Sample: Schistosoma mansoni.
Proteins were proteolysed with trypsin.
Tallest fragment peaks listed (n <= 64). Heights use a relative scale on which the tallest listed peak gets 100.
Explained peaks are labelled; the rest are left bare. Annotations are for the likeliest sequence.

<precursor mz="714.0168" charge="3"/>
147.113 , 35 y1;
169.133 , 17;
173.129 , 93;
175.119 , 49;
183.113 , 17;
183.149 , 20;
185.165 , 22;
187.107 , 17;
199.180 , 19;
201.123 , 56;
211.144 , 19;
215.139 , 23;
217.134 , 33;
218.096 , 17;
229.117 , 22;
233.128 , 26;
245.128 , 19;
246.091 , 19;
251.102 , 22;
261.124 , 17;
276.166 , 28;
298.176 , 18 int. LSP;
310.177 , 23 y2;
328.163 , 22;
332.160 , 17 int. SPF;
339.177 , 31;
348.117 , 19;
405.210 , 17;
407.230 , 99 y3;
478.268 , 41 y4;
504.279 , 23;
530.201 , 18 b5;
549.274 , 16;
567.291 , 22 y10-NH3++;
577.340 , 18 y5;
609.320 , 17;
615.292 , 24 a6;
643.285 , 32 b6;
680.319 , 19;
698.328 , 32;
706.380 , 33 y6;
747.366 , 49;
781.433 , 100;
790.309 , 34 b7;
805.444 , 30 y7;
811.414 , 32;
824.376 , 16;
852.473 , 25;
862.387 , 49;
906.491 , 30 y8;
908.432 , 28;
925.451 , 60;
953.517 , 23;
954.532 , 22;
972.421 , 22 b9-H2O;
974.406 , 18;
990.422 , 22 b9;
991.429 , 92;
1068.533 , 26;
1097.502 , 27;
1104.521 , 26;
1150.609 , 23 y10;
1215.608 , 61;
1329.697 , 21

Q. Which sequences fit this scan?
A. YGGDHIM[Oxidation]LSPFTVEVAPYK - 99%
Further peaks fit a co-eluting peptide: SLHQTMLNLLEDNEVETR (3+, m/z 714.69): y1 175.12, b2 201.12, y2 276.17, y3 405.21, y4 504.28, b6 698.33, y6 747.37, b7 811.41, y7 862.39, b8 925.45, y8 991.43, y9 1104.52